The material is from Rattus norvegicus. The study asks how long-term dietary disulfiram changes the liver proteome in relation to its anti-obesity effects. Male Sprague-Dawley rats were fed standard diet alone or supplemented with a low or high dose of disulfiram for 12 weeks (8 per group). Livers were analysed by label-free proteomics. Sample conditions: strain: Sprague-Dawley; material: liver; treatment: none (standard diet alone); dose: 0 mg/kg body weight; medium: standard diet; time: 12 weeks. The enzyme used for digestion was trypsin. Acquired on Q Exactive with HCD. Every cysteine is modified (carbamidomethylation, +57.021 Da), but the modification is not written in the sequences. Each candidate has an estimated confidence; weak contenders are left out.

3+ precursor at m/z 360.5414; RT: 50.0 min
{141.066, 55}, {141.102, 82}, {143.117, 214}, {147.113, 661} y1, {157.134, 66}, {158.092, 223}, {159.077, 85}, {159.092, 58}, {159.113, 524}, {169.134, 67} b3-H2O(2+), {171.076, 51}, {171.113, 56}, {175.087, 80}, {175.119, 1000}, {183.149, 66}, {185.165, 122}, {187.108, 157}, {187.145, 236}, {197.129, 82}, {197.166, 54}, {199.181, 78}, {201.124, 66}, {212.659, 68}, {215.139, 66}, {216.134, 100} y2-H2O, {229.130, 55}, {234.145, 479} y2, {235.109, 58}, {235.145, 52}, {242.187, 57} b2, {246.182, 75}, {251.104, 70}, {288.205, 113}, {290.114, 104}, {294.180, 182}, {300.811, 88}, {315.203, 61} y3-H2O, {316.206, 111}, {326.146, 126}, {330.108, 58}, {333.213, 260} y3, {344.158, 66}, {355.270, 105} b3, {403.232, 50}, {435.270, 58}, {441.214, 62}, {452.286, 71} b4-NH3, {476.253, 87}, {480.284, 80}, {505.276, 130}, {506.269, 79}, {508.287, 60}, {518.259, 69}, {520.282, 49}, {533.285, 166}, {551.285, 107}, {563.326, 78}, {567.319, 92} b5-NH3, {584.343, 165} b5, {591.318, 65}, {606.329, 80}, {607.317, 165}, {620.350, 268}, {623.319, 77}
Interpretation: KLINDYVSK (almost certain)
Elemental formula: C49H82N12O15; Mass error: +0.1 ppm; Bonds covered: 6 of 8